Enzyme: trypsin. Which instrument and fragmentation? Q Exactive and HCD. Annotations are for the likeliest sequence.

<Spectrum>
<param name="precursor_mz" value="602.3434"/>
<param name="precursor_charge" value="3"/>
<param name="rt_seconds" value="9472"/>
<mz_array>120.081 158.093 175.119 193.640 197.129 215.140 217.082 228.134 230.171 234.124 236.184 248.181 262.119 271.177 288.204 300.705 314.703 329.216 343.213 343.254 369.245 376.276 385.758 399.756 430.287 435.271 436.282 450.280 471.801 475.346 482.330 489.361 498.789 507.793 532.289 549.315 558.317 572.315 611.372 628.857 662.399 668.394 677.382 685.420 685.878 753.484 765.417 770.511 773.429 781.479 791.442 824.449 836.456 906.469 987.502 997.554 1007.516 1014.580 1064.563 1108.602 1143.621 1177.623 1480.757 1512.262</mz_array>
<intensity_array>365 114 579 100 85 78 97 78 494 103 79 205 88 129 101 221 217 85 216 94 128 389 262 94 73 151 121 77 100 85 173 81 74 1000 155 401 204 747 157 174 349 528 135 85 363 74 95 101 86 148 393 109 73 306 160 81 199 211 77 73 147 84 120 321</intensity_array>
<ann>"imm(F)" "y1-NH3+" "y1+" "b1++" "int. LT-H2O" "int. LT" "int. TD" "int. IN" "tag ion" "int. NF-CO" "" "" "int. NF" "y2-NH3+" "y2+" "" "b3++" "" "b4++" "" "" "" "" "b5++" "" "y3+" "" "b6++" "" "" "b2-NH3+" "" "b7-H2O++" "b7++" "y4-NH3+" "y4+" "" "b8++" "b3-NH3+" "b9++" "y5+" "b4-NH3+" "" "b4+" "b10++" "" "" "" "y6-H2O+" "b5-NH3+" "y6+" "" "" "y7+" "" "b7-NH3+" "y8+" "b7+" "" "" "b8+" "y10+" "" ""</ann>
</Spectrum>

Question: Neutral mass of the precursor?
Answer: (m/z − 1.00728) × 3 = 1804.008 Da.

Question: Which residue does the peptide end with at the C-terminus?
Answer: R, arginine.

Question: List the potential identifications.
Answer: [TMT6plex]-RLEGLTDEINFLR (confidence 99%)

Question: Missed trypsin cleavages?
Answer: 1 altogether: after R1.

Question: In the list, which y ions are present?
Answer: y1, y2, y3, y4, y5, y6, y7, y8 and y10.

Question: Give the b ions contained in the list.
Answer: b1, b3, b4, b5, b6, b7, b8, b9 and b10.